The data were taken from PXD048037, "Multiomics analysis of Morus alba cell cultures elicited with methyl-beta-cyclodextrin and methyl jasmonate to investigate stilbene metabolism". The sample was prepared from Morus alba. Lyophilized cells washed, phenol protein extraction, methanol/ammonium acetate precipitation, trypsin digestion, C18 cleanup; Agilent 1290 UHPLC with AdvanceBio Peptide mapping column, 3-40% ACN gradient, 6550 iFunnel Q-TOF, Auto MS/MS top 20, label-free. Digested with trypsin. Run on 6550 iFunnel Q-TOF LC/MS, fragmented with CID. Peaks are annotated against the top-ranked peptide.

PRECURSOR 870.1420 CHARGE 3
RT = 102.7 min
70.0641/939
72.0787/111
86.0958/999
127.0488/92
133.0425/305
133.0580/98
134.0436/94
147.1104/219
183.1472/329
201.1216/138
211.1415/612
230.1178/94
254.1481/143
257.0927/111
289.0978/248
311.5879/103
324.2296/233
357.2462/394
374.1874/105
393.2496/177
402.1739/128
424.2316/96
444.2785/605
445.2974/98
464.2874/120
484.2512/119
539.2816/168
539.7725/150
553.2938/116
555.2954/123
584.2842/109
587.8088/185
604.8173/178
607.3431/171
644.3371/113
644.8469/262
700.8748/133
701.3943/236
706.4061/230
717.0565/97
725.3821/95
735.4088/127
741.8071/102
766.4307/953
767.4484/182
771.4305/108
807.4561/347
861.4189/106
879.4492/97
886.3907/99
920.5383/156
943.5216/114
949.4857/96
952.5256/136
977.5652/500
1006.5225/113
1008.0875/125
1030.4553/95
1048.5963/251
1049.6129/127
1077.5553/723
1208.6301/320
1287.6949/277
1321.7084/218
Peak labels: 70.06 = Imm-P, 72.08 = Imm-V, 86.10 = Imm-L/I, 133.04 = Imm-C(cam), 147.11 = y1+, 183.15 = a2+, 201.12 = int(TV), 211.14 = b2+, 357.25 = y3+, 444.28 = y4+, 553.29 = b5+, 555.30 = int(PLLC(+57.02)A), 604.82 = y11++, 607.34 = y5+, 706.41 = y6+, 766.43 = y14++, 807.46 = y7+, 861.42 = b8-NH3+, 920.54 = y8+, 949.49 = b9+, 977.57 = y9+, 1006.52 = b10+, 1048.60 = y10+, 1077.56 = b11+, 1208.63 = y11+, 1287.69 = b13+, 1321.71 = y12+
Best candidate: IPDNLPLDAGAPLLC(+57.02)AGITVYSPLK (high)
Elemental formula: C119H194N28O35S; Calculated mass: 2607.3982 Da; Mass error: +2.3 ppm; Matched intensity: 66%; Cleavages seen: 16 of 24; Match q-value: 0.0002; Measured neutral mass: 2607.404 Da; Residues whose order the peaks leave open: I1-P2, D3-L5, P6-A9, P12-L13, P23-L24